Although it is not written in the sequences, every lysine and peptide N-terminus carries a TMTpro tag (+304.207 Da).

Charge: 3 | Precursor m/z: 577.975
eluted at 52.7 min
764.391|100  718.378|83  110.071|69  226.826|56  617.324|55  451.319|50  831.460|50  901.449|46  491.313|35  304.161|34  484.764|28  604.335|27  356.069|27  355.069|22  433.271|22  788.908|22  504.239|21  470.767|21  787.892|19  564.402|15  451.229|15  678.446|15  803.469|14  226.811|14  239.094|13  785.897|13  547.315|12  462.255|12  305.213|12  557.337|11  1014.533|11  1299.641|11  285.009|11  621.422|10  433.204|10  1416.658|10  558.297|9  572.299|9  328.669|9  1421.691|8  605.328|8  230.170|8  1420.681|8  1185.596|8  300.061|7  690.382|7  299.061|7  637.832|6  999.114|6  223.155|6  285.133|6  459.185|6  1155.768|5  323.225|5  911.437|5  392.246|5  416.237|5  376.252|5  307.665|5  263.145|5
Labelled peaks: 304.161 y2 +ER; 433.204 y3 +E; 504.239 y4 +A; 617.324 y5 +L; 764.391 y6 +F; 901.449 y7 +H; 451.229 y7(2+); 1014.533 y8 +L; 1185.596 y10 +GN; 1299.641 y11 +N; 433.271 b1 +Q; 547.315 b2 +N; 604.335 b3 +G; 718.378 b4 +N; 831.460 b5 +L; 484.764 b6(2+) +H; 558.297 b7(2+) +F; 690.382 a4; 803.469 a5; 572.299 prec-NH3(3+); 285.133 int. HF; 110.071 imm(H); 305.213 cleaved tag
Rank 1: QNGNLHFLAEER
Confidence: confident, 99%
Next best: none
PTMs: only the fixed ones
Molecular formula: C69[13C]7H119N21[15N]2O23
Calculated mass: 1730.9025 Da
Intensity explained: 57%
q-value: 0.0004
Protein: Uncharacterized protein (Bd3668, Q6MH86)
Position in protein: 264-275
Organism: Bdellovibrio bacteriovorus
Neutral mass: 1730.903 Da

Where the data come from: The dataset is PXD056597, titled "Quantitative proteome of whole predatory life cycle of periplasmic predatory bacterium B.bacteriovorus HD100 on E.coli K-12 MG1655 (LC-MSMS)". The sample was sourced from Bdellovibrio bacteriovorus HD100. Proteins were proteolysed with trypsin. Instrument | Orbitrap Fusion Lumos.